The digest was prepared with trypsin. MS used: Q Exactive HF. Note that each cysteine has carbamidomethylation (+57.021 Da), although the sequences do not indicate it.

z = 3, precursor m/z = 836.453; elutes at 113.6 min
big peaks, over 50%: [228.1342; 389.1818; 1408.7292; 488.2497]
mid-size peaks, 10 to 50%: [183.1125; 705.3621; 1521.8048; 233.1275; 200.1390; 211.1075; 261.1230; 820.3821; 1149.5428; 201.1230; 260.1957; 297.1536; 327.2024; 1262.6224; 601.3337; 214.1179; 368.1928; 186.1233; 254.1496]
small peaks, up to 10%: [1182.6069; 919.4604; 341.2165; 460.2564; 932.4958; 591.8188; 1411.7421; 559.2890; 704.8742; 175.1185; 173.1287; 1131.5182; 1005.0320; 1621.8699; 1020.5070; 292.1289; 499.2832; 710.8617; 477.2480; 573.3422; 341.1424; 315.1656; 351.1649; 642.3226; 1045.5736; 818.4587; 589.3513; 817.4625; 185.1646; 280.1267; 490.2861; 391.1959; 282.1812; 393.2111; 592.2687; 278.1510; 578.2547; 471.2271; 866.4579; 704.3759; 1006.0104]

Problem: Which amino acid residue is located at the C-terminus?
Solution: K (lysine).

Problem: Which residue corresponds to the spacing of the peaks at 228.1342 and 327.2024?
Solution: Between the peaks lies a gap of 99.0682, matching valine (V), for which the residue mass is 99.0684.

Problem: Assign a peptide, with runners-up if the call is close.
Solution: INVTAPYQVIPEHLDIDVTELK
How sure: confident
Close rivals: -

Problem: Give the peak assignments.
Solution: 173.1287 int(VT-CO); 183.1125 int(VT-H2O); 186.1233 int(NV-CO); 200.1390 a2+; 201.1230 int(VT); 211.1075 b2-NH3+; 214.1179 int(NV); 228.1342 b2+; 233.1275 int(PY-CO); 260.1957 y2+; 261.1230 int(PY); 292.1289 int(YQ); 297.1536 int(NVT-H2O); 315.1656 int(NVT); 327.2024 b3+; 341.2165 int(QVI); 389.1818 int(PYQ); 391.1959 int(YQV); 477.2480 int(IPEH); 488.2497 int(PYQV); 490.2861 y4+; 499.2832 b5+; 589.3513 y5+; 591.8188 y10++; 592.2687 int(PEHLD); 601.3337 int(PYQVI); 704.3759 y6+; 704.8742 y12++; 705.3621 int(PEHLDI); 817.4625 y7+; 818.4587 y7+ 13C; 866.4579 y15-NH3++; 932.4958 y8+; 1005.0320 y17++; 1045.5736 y9+; 1408.7292 y12+; 1521.8048 y13+

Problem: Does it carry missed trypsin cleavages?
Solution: Missed cleavages: none.

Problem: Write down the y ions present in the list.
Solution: y2, y4, y5, y6, y7, y8, y9, y10, y12, y13 and y17.

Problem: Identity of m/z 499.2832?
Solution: m/z 499.2832 represents b5+, namely the first 5 residues (INVTA), charge 1+.

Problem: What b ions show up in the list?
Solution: b2, b3 and b5.